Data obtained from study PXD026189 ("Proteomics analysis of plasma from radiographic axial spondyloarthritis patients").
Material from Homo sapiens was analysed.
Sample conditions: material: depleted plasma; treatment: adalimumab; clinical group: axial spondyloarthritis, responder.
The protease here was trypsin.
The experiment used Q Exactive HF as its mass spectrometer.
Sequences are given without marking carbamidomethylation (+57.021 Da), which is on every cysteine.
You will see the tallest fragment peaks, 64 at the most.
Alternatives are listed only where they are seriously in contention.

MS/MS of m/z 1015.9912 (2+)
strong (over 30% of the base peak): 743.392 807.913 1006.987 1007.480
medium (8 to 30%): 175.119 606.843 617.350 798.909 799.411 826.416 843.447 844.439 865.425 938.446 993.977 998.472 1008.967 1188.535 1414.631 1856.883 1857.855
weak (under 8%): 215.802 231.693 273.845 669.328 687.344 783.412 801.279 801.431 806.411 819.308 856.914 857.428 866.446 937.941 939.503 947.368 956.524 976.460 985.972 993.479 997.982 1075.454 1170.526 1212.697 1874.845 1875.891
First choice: ATEDEGSEQKIPEATNRR
Conf.: 99%
Runners-up: none close
Modified residues: none
Monoisotopic mass: 2029.9665 Da
Matched intensity: 81%
Backbone bonds with an ion: 9 of 17
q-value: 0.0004
Protein match: Antithrombin-III (SERPINC1, P01008)
Location: 62-79
Precursor neutral mass: 2029.968 Da
Residues the ladder does not order: A1-E3, G6-E8, P12-E13, A14-R17
Ion assignments:
175.119 → y1
617.350 → y5
843.447 → y7
956.524 → y8
1212.697 → y10
606.843 → y10^2
743.392 → y13^2
807.913 → y14^2
865.425 → y15^2
819.308 → b8
947.368 → b9
1075.454 → b10
1188.535 → b11
1414.631 → b13
1856.883 → b17
826.416 → y7-NH3
939.503 → y8-NH3
798.909 → y14-H2O^2
799.411 → y14-NH3^2
856.914 → y15-NH3^2
801.279 → b8-H2O
1170.526 → b11-H2O
1006.987 → parent-H2O^2
1007.480 → parent-NH3^2
669.328 → internal PEATNR